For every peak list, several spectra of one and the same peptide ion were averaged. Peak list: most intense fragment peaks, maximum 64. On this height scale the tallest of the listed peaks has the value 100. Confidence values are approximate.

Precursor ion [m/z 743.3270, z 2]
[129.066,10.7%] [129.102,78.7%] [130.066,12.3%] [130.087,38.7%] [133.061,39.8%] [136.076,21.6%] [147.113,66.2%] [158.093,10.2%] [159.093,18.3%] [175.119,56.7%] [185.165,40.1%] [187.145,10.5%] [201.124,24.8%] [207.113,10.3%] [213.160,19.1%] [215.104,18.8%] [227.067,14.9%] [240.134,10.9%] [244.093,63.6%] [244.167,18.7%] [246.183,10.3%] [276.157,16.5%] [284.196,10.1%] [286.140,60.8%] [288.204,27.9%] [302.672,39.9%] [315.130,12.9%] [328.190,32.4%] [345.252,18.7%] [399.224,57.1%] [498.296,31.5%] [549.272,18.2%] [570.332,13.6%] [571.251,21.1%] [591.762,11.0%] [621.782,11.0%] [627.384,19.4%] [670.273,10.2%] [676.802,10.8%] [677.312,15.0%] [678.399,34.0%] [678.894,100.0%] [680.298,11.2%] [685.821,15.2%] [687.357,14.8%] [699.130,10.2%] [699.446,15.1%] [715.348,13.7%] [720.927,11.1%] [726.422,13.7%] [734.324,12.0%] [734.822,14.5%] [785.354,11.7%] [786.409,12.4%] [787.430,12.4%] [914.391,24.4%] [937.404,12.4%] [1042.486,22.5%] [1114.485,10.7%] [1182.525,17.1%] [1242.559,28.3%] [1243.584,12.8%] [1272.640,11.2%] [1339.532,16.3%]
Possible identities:
* DQAEKEVDSWEK with a sodium ion in place of a proton (+21.982 Da); the site is not settled (0.99)
Assigned peaks: y1-H2O 129.10 | y1-NH3 130.09 | y1 147.11 | immonium W 159.09 | b2-NH3 227.07 | b2 244.09 | y2 276.16 | b3 315.13 | y4 549.27 | y10^2 621.78 | b11^2 670.27 | y11-H2O^2 676.80 | y11-NH3^2 677.31 | y11^2 685.82 | p-H2O^2 734.32 | p-NH3^2 734.82 | y6 785.35 | y7 914.39 | b8 937.40 | y8 1042.49 | y10 1242.56 | b11 1339.53

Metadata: Species: Escherichia coli. These are HCD spectra.